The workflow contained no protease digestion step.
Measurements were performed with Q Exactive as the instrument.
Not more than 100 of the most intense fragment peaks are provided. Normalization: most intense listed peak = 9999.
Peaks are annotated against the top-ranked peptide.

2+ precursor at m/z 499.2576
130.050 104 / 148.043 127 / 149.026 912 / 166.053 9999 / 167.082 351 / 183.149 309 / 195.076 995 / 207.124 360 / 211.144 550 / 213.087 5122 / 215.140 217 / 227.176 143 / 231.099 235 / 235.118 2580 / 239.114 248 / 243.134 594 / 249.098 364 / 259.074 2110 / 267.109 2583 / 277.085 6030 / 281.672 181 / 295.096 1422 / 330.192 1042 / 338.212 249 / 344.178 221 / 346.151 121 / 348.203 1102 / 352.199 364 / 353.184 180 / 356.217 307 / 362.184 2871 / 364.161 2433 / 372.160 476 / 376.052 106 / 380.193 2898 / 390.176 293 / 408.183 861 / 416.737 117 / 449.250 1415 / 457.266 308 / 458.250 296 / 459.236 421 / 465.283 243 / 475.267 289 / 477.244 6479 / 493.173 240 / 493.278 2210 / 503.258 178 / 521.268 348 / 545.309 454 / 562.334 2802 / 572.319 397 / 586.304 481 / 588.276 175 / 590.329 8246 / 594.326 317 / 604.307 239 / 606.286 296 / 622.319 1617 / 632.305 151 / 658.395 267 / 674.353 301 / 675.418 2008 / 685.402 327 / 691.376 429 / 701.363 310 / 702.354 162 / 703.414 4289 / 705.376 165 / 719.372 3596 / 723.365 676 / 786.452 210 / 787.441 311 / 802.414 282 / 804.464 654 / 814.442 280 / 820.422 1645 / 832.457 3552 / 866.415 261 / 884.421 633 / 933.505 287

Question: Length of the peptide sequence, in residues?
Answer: Its length is 8 residues.

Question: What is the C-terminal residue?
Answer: Methionine, symbol M.

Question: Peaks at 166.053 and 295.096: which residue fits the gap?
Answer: That is a gap of 129.043, so it matches glutamate (E) (residue mass 129.043).

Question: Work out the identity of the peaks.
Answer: 166.05 y1, 295.10 y2, 408.18 y3, 521.27 y4, 884.42 y7, 211.14 b2, 348.20 b3, 477.24 b4, 590.33 b5, 703.41 b6, 832.46 b7, 148.04 y1-18, 231.10 y2-64, 277.09 y2-18, 457.27 y4-64, 503.26 y4-18, 586.30 y5-64, 723.37 y6-64, 820.42 y7-64, 866.42 y7-18, 330.19 b3-18, 459.24 b4-18, 572.32 b5-18, 685.40 b6-18, 814.44 b7-18, 183.15 a2, 449.25 a4, 562.33 a5, 675.42 a6, 804.46 a7, 207.12 int(PH-28), 215.14 int(EI-28), 227.18 int(IL), 235.12 int(PH), 239.11 int(HE-28), 243.13 int(EI), 249.10 int(HE-18), 267.11 int(HE), 346.15 int(PHE-18), 356.22 int(EIL), 362.18 int(HEI-18), 364.16 int(PHE), 380.19 int(HEI), 493.28 int(HEIL), 719.37 int(PHEILE)

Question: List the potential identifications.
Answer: LPHEILEM[Oxidation]
Est. probability: 99%

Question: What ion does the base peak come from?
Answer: The ion y1 accounts for m/z 166.053: the last residue (M), charge 1+.